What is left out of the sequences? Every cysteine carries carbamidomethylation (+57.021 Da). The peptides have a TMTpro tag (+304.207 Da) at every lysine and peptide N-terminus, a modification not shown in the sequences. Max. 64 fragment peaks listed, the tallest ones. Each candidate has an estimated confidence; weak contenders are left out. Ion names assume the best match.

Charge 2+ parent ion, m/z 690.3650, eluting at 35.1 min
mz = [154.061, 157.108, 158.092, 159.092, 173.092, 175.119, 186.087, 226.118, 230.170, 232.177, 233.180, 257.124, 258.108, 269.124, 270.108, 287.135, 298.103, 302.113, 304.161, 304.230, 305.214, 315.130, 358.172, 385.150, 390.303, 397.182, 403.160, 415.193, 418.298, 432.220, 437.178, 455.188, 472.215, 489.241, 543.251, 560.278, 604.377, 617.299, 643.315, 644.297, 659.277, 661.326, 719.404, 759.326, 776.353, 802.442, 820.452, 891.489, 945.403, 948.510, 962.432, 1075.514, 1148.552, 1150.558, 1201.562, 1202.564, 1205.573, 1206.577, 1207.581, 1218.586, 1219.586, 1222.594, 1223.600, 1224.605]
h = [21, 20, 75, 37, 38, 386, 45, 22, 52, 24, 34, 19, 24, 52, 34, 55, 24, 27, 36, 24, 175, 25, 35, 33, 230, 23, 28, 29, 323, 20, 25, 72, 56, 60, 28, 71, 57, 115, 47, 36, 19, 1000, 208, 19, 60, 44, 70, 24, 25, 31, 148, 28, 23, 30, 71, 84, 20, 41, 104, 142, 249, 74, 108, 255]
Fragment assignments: 175.119 [y1], 304.161 [y2], 432.220 [y3], 489.241 [y4], 560.278 [y5], 661.326 [y6], 776.353 [y7], 962.432 [y8], 418.298 [b1], 604.377 [b2], 719.404 [b3], 820.452 [b4], 891.489 [b5], 948.510 [b6], 157.108 [y1-H2O], 158.092 [y1-NH3], 287.135 [y2-NH3], 415.193 [y3-NH3], 472.215 [y4-NH3], 543.251 [y5-NH3], 643.315 [y6-H2O], 644.297 [y6-NH3], 759.326 [y7-NH3], 945.403 [y8-NH3], 802.442 [b4-H2O], 390.303 [a1], 173.092 [internal TA], 186.087 [internal GQ], 257.124 [internal AGQ], 258.108 [internal QE], 302.113 [internal WD], 315.130 [internal GQE], 358.172 [internal TAGQ], 385.150 [internal WDT-H2O], 403.160 [internal WDT], 159.092 [imm. W], 305.214 [intact tag]
Candidates:
- IWDTAGQER 50%
- LWDTAGQER 50%
The sequence fits with Ile and with Leu.
Precursor neutral mass: 1378.715 Da

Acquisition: Organism: Rattus norvegicus. Conditions of this sample: material: whole brain. The protein sample was treated with trypsin for digestion. Fragmentation was carried out by HCD, with Orbitrap Fusion as the instrument.